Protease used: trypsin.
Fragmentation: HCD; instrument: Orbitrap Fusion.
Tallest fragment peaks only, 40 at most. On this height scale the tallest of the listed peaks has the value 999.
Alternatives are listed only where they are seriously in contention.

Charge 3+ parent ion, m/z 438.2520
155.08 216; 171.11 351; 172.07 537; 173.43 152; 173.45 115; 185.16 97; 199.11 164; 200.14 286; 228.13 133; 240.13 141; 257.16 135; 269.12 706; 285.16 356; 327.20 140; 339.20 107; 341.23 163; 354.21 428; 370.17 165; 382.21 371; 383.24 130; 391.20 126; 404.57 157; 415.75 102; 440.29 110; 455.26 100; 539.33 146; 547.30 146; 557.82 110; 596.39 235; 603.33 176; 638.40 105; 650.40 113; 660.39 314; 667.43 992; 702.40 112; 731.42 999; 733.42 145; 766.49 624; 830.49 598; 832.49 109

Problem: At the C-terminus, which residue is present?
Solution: K = lysine.

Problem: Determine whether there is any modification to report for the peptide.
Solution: Yes. Mods: oxidation on M11.

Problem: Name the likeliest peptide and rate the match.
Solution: {"TPGNIVAIRPM(+15.99)K": "firm"}

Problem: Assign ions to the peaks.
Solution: 171.11: a2; 199.11: b2; 228.13: a3; 269.12: int(PGN); 285.16: int(GNI); 327.20: y3-64; 341.23: int(AIR); 370.17: b4; 382.21: int(PGNI); 404.57: y11^3; 415.75: y7^2; 440.29: int(VAIR); 547.30: y4; 557.82: y10^2; 596.39: y5-64; 660.39: y5; 667.43: y6-64; 731.42: y6; 766.49: y7-64; 830.49: y7